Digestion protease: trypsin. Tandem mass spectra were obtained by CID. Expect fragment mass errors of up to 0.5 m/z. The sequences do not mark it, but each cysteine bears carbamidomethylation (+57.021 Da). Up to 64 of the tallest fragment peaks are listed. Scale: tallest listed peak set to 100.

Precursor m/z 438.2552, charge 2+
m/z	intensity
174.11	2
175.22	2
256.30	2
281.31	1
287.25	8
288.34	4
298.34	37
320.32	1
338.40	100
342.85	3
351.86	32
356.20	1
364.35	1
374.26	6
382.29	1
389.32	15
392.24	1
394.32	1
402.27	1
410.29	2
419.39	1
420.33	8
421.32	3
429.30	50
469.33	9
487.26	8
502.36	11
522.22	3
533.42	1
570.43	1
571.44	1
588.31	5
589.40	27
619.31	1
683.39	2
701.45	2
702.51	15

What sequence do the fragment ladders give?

The uncharged mass of the precursor at m/z 438.2552 (2+) is 874.496 Da.

The y series is read from the C-terminus and starts from water plus a proton (19.018):
y? 389.32: +370.30 = a gap that this step does not resolve
y? 502.36: +113.04 = L/I
y? 589.40: +87.04 = S
y? 702.51: +113.11 = L/I
From the last y ion to the whole peptide (MH+): 172.99 = a gap that this step does not resolve

The b series goes from the N-terminus, and its starting value is a proton (1.007):
b? 174.11: +173.10 = a gap that this step does not resolve
b? 287.25: +113.14 = L/I
b? 374.26: +87.01 = S
b? 487.26: +113.00 = L/I
b? 588.31: +101.05 = T
b? 701.45: +113.14 = L/I
The last b ion falls 156.04 short of MH+ minus water, which corresponds to R

That gives (173.10 Da)LSLTLR; these steps do not settle the rest. I and L are not distinguished.

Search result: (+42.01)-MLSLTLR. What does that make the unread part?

Gap 173.10 -> (+42.01)-M (173.051)
The whole peptide comes to 874.495 Da, against 874.496 measured.

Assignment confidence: 0.99
Annotation: 389.32 y3; 502.36 y4; 589.40 y5; 702.51 y6; 351.86 y6++; 174.11 b1; 287.25 b2; 374.26 b3; 487.26 b4; 588.31 b5; 701.45 b6; 342.85 y6-H2O++; 469.33 b4-H2O; 683.39 b6-H2O; 429.30 precursor-H2O++